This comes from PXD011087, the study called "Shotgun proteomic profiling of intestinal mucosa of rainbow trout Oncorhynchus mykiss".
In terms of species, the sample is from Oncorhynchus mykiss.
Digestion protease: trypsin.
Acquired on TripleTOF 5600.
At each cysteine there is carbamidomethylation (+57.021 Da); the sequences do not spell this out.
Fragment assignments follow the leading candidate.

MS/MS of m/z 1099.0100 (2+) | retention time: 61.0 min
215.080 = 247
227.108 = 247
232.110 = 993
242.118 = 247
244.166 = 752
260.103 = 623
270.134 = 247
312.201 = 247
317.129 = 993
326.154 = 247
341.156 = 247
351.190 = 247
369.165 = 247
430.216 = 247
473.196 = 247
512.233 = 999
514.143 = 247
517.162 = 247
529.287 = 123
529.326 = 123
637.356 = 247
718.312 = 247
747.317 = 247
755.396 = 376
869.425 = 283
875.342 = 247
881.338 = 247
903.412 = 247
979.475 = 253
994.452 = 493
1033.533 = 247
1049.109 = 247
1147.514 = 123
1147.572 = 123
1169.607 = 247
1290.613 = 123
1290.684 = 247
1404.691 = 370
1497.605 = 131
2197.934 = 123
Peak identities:
* 244.166 = y2
* 755.396 = y7
* 869.425 = y8
* 1404.691 = y13
* 260.103 = b2
* 317.129 = b3
* 430.216 = b4
* 1147.514 = b11-H2O
* 232.110 = a2
* 512.233 = internal PEGID
Proposed sequence: CVGIAEYDGSIYNPEGIDPK
Estimated probability: 90%
Chemical formula: C96H145N23O34S
Precursor error: +0.4 ppm
Intensity explained: 45%
Cleavages seen: 7 of 19
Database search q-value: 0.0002
Precursor neutral mass: 2196.005 Da